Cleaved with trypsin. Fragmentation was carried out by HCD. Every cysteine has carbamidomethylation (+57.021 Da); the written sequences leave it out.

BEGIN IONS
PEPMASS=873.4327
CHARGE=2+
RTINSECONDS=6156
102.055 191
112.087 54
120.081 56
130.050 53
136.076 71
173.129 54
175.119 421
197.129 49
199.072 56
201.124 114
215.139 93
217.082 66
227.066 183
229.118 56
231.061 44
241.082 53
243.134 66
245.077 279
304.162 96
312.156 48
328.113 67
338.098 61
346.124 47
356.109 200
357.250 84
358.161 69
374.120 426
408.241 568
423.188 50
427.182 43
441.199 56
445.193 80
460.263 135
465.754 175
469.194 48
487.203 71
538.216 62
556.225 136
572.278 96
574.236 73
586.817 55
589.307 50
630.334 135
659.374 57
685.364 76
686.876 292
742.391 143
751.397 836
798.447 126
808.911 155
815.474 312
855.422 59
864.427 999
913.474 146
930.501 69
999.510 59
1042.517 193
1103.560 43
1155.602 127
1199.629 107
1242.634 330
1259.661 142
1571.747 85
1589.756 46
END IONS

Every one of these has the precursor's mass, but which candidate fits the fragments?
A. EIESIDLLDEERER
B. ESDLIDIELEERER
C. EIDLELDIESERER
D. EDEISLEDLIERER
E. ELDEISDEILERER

Answer: D
Ion matches (b and y): 8 for A, 8 for B, 8 for C, 18 for D and 12 for E.

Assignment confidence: 99%
Fragment annotation:
ion	m/z
a1	102.055
R-NH3 immonium	112.087
internal IS-CO	173.129
y1	175.119
internal IS	201.124
internal EI-CO	215.139
a2	217.082
b2-H2O	227.066
internal DL	229.118
internal EI	243.134
b2	245.077
y2	304.162
a3	346.124
b3-H2O	356.109
internal DEI	358.161
b3	374.120
internal DEIS	445.193
y3	460.263
y7++	465.754
b4-H2O	469.194
b4	487.203
b5-H2O	556.225
y4-NH3	572.278
b5	574.236
y9++	586.817
y4	589.307
y10++	630.334
y5-NH3	685.364
y11++	686.876
y12-H2O++	742.391
y12++	751.397
y6-NH3	798.447
y13++	808.911
y6	815.474
p-H2O++	864.427
y7-NH3	913.474
y7	930.501
y8-NH3	1042.517
y9-NH3	1155.602
y10-NH3	1242.634
y10	1259.661
b13	1571.747